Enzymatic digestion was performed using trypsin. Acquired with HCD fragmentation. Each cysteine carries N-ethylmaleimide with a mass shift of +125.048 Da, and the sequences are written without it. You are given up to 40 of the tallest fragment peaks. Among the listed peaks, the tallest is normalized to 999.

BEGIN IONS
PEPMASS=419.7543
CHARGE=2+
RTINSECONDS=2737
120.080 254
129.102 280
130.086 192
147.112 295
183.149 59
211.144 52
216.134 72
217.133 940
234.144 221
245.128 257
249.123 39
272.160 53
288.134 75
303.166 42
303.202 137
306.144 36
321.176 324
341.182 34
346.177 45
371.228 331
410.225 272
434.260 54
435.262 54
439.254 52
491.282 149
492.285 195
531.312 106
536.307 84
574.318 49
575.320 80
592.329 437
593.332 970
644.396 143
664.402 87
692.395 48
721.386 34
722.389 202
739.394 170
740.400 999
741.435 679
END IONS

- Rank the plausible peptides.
  PPLLDGVK - confident

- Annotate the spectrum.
  593.332 b6, 371.228 y7^2, 147.112 y1, 129.102 y1-H2O, 130.086 y1-NH3, 644.396 y6, 303.202 y3, 531.312 y5, 664.402 a7, 536.307 b5, 575.320 b6-H2O, 439.254 int PLLD, 692.395 b7

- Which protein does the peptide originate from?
  Elongation factor 3 (Rt10032_c08g3424, A0A511KGA9, Rhodotorula toruloides), residues 687 to 694 (other genes whose proteins hold it: 2).